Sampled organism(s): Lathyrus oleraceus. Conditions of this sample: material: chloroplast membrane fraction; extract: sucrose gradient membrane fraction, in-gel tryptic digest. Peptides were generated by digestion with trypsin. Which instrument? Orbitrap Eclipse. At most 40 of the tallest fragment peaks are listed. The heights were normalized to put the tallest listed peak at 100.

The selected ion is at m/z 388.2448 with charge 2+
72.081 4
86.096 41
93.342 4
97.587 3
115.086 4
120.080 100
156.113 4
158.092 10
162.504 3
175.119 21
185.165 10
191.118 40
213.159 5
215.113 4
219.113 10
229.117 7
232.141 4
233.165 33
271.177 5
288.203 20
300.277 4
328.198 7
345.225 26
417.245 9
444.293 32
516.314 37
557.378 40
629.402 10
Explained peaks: {"175.12": "y1", "232.14": "y2", "345.23": "y3", "444.29": "y4", "557.38": "y5", "219.11": "b2", "158.09": "y1-17", "215.11": "y2-17", "328.20": "y3-17", "191.12": "a2", "185.17": "internal LV-28", "213.16": "internal LV", "72.08": "imm(V)", "86.10": "imm(L/I)", "120.08": "imm(F)"}
Top candidate: AFLVIGR
How sure: 99%
Alternative assignments: n/a
Modifications: none
Monoisotopic mass: 774.4752 Da
Bonds covered: 5 of 6
Neutral mass: 774.475 Da
Order taken from the database: A1-F2